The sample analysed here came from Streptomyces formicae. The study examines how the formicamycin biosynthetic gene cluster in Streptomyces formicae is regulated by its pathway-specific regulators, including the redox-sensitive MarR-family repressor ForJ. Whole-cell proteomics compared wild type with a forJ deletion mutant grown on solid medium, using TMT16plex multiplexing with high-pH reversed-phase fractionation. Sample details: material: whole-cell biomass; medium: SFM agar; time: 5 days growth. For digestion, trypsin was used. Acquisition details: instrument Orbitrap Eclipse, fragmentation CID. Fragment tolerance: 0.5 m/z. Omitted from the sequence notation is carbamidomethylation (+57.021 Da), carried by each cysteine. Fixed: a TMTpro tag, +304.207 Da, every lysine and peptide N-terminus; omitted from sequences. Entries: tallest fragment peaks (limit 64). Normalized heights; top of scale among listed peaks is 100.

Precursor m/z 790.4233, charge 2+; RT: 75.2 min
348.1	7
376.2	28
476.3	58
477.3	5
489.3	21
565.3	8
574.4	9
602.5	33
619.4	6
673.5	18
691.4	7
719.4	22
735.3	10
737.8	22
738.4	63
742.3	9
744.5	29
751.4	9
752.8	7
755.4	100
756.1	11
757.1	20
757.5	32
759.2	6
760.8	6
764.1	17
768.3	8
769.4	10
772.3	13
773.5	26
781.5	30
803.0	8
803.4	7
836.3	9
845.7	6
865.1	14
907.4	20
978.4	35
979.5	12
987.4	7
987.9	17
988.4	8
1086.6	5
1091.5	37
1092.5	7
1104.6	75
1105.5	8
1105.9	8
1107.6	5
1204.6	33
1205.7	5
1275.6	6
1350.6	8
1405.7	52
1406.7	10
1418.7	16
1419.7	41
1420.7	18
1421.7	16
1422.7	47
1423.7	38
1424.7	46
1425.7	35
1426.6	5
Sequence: ALLAATGSDWDR [0.99]
Modifications: only the fixed ones
Precursor mass error: -0.4 ppm
Explained intensity: 43%
Backbone bonds with an ion: 8 of 11
Source protein: DUF4034 domain-containing protein (KY5_1539c, A0A291Q4Z6)
Position in protein: 46-57
Species: Streptomyces formicae
Ions assigned: a1 at 348.1; b1 at 376.2; y3 at 476.3; y3 iso1 at 477.3; b2 at 489.3; a3 at 574.4; b3 at 602.5; b4 at 673.5; y6 at 735.3; b5 at 744.5; precursor-H2O²⁺ at 781.5; y7 at 836.3; b6 at 845.7; y8 at 907.4; y9 at 978.4; y9 iso1 at 979.5; b9-H2O at 1086.6; y10 at 1091.5; y10 iso1 at 1092.5; b9 at 1104.6; b9 iso1 at 1105.5; y11 at 1204.6; y11 iso1 at 1205.7; b11 at 1405.7; b11 iso1 at 1406.7